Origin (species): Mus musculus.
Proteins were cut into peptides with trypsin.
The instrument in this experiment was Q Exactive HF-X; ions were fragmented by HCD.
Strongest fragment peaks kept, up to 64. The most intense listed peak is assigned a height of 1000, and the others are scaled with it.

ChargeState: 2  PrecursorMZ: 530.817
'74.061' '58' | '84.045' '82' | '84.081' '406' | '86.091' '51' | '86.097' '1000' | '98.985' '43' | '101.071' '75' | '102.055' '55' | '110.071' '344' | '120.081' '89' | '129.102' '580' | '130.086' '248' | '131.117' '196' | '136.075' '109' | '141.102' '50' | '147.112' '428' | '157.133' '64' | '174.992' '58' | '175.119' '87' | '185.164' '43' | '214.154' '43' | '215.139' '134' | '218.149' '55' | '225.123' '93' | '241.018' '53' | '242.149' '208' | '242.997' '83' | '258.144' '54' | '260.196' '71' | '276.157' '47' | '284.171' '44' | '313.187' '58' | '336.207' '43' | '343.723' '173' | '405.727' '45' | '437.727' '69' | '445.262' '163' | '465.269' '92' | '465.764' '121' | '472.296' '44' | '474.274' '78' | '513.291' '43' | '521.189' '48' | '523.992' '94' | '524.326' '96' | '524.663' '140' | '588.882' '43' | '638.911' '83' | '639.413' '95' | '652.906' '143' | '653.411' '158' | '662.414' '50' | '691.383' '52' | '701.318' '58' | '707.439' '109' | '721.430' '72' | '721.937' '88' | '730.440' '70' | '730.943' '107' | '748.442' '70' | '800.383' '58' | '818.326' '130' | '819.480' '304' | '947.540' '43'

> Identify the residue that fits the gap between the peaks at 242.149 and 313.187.
The interval measures 71.038 and matches alanine (A), residue mass 71.037.

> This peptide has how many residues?
Length: 9 residues.

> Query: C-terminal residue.
Lysine (K)

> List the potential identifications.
{"IQAFIRANK": 0.98}

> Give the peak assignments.
147.112 y1
748.442 y6
819.480 y7
947.540 y8
474.274 y8++
242.149 b2
313.187 b3
129.102 y1-H2O
130.086 y1-NH3
465.764 y8-NH3++
225.123 b2-NH3
214.154 a2
84.045 imm Q-NH3
84.081 imm K-NH3
86.097 imm L/I
101.071 imm Q
120.081 imm F

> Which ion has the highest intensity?
What appears at m/z 86.097 is imm L/I, namely the immonium ion of leucine or isoleucine.

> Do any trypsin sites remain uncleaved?
1: after R6.

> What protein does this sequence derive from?
Ras GTPase-activating-like protein IQGAP1 (Iqgap1, Q9JKF1), residues 842 to 850.